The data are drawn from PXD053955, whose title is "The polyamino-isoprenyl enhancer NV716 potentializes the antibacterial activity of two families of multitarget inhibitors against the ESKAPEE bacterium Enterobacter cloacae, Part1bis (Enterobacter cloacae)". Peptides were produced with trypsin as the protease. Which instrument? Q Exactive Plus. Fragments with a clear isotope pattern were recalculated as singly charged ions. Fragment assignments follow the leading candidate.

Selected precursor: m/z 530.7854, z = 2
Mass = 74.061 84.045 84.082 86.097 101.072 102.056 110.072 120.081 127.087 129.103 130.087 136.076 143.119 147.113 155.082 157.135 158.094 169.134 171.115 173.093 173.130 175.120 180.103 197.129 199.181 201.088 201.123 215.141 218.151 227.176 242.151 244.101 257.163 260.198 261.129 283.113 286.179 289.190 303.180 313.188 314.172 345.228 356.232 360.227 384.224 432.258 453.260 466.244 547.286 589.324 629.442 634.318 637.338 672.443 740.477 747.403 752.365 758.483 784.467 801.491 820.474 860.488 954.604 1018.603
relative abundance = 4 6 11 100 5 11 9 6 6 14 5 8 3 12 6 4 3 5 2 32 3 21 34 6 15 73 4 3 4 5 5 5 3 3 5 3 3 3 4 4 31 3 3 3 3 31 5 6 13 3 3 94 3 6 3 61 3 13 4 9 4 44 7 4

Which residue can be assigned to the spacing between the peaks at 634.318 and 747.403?
Difference 113.085, in line with leucine or isoleucine (L/I) (residue mass 113.084).

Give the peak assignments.
Imm-E-H2O (84.045); Imm-L/I (86.097); Imm-E (102.056); int AV-CO (143.119); y1-NH3 (158.094); int AV (171.115); a2 (173.093); int LS-CO (173.130); y1 (175.120); int LL-CO (199.181); b2 (201.088); int LS (201.123); int LL (227.176); y2-NH3 (257.163); a3 (286.179); b3 (314.172); y3 (345.228); y4 (432.258); y5 (547.286); y6 (634.318); y7 (747.403); y8 (860.488)

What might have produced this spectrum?
AELLSDSAVR
Confidence: 99%

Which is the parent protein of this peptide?
Helix-turn-helix transcriptional regulator (HWQ14_21790, A0A7H8UJQ7), residues 13 to 22.